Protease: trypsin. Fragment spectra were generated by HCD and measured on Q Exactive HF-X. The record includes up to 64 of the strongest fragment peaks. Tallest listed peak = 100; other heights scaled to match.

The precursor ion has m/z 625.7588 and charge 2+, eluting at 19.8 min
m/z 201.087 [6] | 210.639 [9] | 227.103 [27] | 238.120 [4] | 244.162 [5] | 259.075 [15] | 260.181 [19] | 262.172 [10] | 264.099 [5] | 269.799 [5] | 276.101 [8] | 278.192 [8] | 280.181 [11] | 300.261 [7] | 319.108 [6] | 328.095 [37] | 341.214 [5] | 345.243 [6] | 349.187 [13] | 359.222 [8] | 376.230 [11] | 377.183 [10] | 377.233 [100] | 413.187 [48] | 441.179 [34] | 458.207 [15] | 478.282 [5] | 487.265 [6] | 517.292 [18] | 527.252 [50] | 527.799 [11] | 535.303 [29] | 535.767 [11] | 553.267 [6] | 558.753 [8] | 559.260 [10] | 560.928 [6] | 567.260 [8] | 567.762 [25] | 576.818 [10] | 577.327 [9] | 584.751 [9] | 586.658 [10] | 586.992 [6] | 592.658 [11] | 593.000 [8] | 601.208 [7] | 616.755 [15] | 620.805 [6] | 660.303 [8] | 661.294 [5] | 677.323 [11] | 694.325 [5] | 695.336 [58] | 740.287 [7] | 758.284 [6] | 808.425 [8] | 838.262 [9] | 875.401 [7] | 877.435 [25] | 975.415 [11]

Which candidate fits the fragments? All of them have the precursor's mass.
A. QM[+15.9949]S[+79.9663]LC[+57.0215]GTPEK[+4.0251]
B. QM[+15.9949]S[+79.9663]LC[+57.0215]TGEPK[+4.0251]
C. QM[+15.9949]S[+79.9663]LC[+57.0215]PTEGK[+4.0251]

Answer: A

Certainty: 0.99
Fragment annotation:
mz,ion
377.233,y3+
695.336,y6+
535.303,y5+
877.435,y8-H3PO4+
517.292,y5-H2O+
616.755,precursor-H2O++
458.207,b4-H3PO4+
259.075,b2-NH3+
975.415,y8+
677.323,y6-H2O+
280.181,y2+
262.172,y2-H2O+
359.222,y3-H2O+
276.101,b2+
808.425,y7+
319.108,int C[+57.0215]GT
478.282,y4+